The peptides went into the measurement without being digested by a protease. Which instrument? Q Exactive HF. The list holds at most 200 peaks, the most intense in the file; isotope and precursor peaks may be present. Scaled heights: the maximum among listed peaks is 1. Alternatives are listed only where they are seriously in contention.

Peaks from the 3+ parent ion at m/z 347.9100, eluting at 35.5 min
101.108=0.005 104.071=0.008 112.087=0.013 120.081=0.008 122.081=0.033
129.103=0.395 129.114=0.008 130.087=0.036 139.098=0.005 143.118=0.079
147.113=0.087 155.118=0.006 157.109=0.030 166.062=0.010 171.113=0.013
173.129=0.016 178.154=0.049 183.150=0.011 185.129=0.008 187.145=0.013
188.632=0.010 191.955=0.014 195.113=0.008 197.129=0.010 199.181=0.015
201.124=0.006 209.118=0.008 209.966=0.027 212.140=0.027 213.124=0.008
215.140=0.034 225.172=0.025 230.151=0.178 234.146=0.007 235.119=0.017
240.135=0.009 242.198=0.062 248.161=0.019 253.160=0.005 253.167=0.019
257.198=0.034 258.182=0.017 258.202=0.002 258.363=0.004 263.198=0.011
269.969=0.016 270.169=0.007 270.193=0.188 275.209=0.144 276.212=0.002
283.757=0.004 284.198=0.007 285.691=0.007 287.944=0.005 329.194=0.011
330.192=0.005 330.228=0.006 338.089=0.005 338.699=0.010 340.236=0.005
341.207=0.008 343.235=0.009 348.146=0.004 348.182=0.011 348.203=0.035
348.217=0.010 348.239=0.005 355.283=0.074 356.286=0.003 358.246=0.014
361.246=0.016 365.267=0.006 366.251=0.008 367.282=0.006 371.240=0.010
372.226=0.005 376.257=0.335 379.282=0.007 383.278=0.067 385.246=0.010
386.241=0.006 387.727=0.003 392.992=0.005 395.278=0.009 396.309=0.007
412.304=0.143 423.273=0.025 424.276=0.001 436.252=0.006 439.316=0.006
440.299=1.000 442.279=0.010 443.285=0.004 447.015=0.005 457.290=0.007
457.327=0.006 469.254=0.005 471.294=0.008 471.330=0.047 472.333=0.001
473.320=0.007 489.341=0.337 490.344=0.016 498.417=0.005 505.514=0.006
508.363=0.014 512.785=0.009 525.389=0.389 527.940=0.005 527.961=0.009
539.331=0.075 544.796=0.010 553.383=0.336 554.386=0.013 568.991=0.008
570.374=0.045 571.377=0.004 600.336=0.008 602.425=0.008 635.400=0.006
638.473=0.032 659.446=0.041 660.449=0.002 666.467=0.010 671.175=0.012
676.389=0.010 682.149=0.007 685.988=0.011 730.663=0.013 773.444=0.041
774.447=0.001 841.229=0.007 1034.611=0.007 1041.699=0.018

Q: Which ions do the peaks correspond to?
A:
y1 +K: 147.11
y2 +K: 275.21
y3 +T: 376.26
y3^2: 188.63
y4 +I: 489.34
y5 +I: 602.43
y6 +G: 659.45
y6^2: 330.23
b2 +RL: 270.19
b3 +L: 383.28
b4 +G: 440.30
b5 +I: 553.38
b6 +I: 666.47
y1-18: 129.10
y1-17: 130.09
y2-18: 257.20
y2-17: 258.18
y3-18: 358.25
y4-18: 471.33
b2-17: 253.17
b3-18: 365.27
b3-17: 366.25
b4-17: 423.27
b4-17^2: 212.14
a1: 129.11
a2: 242.20
a3: 355.28
a4: 412.30
a5: 525.39
a6: 638.47
int. LG-28: 143.12
int. LG: 171.11
int. IT-28: 187.15
int. IT-18: 197.13
int. IT: 215.14
int. TK: 230.15
int. LLG: 284.20
int. ITK: 343.24
int. GIIT: 385.25
immonium K: 101.11
immonium R-17: 112.09
y2-18 13C: 258.20
y2 13C: 276.21
a3 13C: 356.29
b4-17 13C: 424.28
y4-18 13C: 472.33
y4 13C: 490.34
b5 13C: 554.39
y6 13C: 660.45

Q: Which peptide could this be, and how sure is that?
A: RLLGIITKK - 99%

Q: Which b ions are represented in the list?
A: b2, b3, b4, b5 and b6.

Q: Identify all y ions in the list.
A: y1, y2, y3, y4, y5 and y6.